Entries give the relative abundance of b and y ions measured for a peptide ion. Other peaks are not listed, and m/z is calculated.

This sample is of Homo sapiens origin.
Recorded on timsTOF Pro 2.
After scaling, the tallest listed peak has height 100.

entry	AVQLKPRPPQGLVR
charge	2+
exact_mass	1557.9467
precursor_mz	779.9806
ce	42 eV
"m/z","intensità %","assegnazione"
"1384.842","79","b13"
"1147.706","72","y10"
"1019.611","100","y9"
"793.504","73","b7"
"766.457","73","y7"
"412.255","72","b4"

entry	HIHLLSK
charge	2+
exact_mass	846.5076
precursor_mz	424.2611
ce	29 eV
"m/z","intensità %","assegnazione"
"710.456","100","y6"
"597.372","27","y5"
"501.293","77","b4"
"460.313","53","y4"
"388.209","99","b3"
"251.150","86","b2"
"234.145","52","y2"

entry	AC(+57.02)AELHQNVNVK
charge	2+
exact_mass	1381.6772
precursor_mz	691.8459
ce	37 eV
"m/z","intensità %","assegnazione"
"1311.647","7","y11"
"1236.579","7","b11"
"1151.617","47","y10"
"1137.511","13","b10"
"1080.580","32","y9"
"1023.468","43","b9"
"951.537","50","y8"
"924.399","25","b8"
"838.453","100","y7"
"810.356","30","b7"
"701.394","70","y6"
"682.298","71","b6"
"573.336","30","y5"
"545.239","25","b5"
"459.293","18","y4"
"432.155","66","b4"
"360.224","47","y3"
"303.112","30","b3"
"246.181","11","y2"
"232.075","19","b2"

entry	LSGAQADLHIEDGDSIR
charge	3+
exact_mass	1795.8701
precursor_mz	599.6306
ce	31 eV
"m/z","intensità %","assegnazione"
"1340.644","31","y12"
"1269.607","37","y11"
"1041.496","26","y9"
"904.437","57","y8"
"893.448","23","b9"
"842.400","41","y16++"
"798.884","83","y15++"
"791.353","68","y7"
"770.374","55","y14++"
"734.855","73","y13++"
"662.310","63","y6"
"643.305","70","b7"
"635.307","55","y11++"
"577.794","30","y10++"
"547.283","44","y5"
"521.252","100","y9++"
"457.241","59","b5"
"375.235","40","y3"
"258.145","42","b3"